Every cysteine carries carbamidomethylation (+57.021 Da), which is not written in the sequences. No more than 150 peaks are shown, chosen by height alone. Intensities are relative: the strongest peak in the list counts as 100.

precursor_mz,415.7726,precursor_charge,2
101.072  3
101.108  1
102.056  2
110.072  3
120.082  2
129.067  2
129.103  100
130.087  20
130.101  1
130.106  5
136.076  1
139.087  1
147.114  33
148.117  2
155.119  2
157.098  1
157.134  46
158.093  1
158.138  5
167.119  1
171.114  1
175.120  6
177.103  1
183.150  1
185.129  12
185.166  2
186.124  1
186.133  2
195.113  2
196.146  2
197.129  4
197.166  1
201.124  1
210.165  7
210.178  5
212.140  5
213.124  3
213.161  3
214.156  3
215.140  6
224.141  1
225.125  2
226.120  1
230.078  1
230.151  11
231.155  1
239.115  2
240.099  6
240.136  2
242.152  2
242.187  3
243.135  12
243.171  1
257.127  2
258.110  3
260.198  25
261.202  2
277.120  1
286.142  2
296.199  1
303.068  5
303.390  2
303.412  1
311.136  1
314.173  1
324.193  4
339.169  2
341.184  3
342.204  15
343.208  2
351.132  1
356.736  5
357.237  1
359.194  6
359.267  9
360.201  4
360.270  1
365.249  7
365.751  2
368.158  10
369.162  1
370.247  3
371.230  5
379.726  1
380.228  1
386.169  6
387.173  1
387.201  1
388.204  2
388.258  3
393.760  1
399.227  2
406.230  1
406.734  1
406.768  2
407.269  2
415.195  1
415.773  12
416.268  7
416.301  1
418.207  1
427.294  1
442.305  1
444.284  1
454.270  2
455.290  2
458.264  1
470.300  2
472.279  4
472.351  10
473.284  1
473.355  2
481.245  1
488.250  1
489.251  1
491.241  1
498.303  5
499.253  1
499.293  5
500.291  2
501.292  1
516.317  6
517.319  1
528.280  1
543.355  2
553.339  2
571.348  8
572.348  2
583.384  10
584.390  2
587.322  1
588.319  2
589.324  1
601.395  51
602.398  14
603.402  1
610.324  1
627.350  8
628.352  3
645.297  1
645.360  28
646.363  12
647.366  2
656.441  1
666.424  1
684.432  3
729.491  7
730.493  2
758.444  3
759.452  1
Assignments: 147.11 y1, 260.20 y2, 359.27 y3, 472.35 y4, 601.40 y5, 729.49 y6, 365.25 y6²⁺, 230.15 b2, 359.19 b3, 472.28 b4, 571.35 b5, 684.43 b6, 129.10 y1-H2O, 130.09 y1-NH3, 242.19 y2-H2O, 243.17 y2-NH3, 583.38 y5-H2O, 356.74 y6-NH3²⁺, 212.14 b2-H2O, 213.12 b2-NH3, 341.18 b3-H2O, 454.27 b4-H2O, 553.34 b5-H2O, 666.42 b6-H2O, 444.28 a4, 543.36 a5, 656.44 a6, 406.77 parent-H2O²⁺, 415.77 parent²⁺, 324.19 EIV-H2O internal, 342.20 EIV internal, 371.23 KEI internal, 455.29 EIVL internal, 470.30 KEIV internal, 101.11 immonium K, 102.06 immonium E, 130.11 y1-H2O M+1, 148.12 y1 M+1, 231.16 b2 M+1, 261.20 y2 M+1, 343.21 EIV internal M+1, 357.24 y6-NH3²⁺ M+1, 360.27 y3 M+1, 365.75 y6²⁺ M+1, 407.27 parent-H2O²⁺ M+1, 473.28 b4 M+1, 473.36 y4 M+1, 572.35 b5 M+1, 584.39 y5-H2O M+1, 602.40 y5 M+1, 603.40 y5 M+2, 730.49 y6 M+1
Hits:
* TKEIVLK - secure, 99%
Explained intensity: 57% | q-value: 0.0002 | Protein: NADH dehydrogenase [ubiquinone] flavoprotein 1, mitochondrial (ND-51, Q9VMI3) | Protein positions: 80-86 | Species: Drosophila melanogaster | Order not shown by the fragments: none

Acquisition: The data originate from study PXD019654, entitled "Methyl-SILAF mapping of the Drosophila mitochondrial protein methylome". The specimen is from Drosophila melanogaster. Proteolysis: trypsin. Fragment ions were generated by HCD.